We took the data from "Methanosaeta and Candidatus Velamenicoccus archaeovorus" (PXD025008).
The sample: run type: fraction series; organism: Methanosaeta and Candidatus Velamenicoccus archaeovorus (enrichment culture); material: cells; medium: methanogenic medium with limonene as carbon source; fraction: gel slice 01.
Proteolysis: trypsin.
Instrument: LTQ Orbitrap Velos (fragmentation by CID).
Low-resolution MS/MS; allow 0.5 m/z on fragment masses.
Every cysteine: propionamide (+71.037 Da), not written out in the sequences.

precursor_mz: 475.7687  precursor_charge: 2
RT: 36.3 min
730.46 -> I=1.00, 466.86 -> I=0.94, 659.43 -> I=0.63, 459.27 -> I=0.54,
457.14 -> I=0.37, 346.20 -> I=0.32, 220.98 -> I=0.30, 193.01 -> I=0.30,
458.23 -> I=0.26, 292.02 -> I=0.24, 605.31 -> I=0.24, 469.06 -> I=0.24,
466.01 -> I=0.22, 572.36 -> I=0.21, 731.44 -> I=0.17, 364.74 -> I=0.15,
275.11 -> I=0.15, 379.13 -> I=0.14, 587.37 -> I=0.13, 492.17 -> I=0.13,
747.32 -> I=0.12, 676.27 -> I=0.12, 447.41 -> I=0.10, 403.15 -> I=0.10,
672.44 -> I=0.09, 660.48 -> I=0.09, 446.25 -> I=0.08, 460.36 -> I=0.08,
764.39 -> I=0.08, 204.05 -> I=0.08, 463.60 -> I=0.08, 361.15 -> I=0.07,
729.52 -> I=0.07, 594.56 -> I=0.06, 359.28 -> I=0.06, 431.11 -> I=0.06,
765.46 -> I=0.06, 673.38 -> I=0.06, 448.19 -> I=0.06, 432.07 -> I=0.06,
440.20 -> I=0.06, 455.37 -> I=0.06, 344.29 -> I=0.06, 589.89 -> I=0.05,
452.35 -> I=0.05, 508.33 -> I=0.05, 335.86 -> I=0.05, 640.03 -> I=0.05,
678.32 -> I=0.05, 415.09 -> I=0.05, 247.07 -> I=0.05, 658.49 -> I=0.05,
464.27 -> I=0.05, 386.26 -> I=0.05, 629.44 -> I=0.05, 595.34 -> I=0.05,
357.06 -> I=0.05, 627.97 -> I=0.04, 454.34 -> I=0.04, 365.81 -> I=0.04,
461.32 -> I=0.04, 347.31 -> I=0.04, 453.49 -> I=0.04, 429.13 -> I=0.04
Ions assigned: {"275.11": "y3", "346.20": "y4", "459.27": "y5", "572.36": "y6", "659.43": "y7", "730.46": "y8", "447.41": "y9^2+", "220.98": "b2", "292.02": "b3", "379.13": "b4", "492.17": "b5", "605.31": "b6", "676.27": "b7", "747.32": "b8", "361.15": "b4-18", "587.37": "b6-18", "193.01": "a2", "466.86": "precursor-18^2+", "460.36": "y5 13C", "660.48": "y7 13C", "731.44": "y8 13C"}
Proposed peptide: GYASILAAGK
Estimated confidence: 0.99
Chemical formula: C43H71N11O13 | Monoisotopic mass: 949.5233 Da | Precursor mass error: -0.5 ppm | Explained intensity: 64% | Bonds covered: 8 of 9 | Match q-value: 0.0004 | Neutral mass: 949.523 Da | Order not fixed by the main ion series: G9-K10